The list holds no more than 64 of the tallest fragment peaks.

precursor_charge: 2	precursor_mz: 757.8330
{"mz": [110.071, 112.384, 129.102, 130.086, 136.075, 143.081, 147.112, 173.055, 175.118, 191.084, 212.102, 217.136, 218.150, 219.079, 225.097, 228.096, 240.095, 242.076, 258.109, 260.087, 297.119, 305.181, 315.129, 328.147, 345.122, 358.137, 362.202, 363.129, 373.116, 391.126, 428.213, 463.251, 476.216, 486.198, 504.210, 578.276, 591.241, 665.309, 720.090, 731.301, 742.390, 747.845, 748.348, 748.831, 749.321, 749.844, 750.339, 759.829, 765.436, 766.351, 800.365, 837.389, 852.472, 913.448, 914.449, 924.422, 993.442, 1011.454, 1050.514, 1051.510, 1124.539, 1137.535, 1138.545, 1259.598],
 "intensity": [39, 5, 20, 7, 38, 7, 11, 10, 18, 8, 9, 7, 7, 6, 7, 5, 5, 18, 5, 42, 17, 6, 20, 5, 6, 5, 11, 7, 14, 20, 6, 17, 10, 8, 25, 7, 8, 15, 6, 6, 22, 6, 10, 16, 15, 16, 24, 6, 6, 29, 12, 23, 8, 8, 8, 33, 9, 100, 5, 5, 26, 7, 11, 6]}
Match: GDSMISSATSDTGSAK, 0.99
Modifications: none
Formula: C58H99N17O28S
Monoisotopic mass: 1513.6566 Da
Error: -3.4 ppm
From protein: Protein polybromo-1 (PBRM1, Q86U86)
Position in protein: 496-511
Measured neutral mass: 1513.651 Da
Termini: one end was not made by the enzyme
Residues whose order the peaks leave open: G1-D2
Assignments: 147.112 -> y1, 218.150 -> y2, 305.181 -> y3, 362.202 -> y4, 463.251 -> y5, 578.276 -> y6, 665.309 -> y7, 766.351 -> y8, 837.389 -> y9, 924.422 -> y10, 1011.454 -> y11, 1124.539 -> y12, 173.055 -> b2, 260.087 -> b3, 391.126 -> b4, 504.210 -> b5, 591.241 -> b6, 129.102 -> y1-H2O, 130.086 -> y1-NH3, 748.348 -> y8-H2O, 993.442 -> y11-H2O, 242.076 -> b3-H2O, 373.116 -> b4-H2O, 486.198 -> b5-H2O, 731.301 -> b8-H2O, 363.129 -> a4, 476.216 -> a5, 748.831 -> prec-H2O++, 191.084 -> SM-CO internal, 219.079 -> SM internal

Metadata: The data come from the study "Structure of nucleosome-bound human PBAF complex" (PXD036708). The sample originates from Homo sapiens. Sample details: strain: Expi293F; material: purified recombinant PBAF complex bound to acetylated nucleosome; treatment: DSS cross-linking with ADP-BeF3. Protease: trypsin. Run on Q Exactive, fragmented with HCD.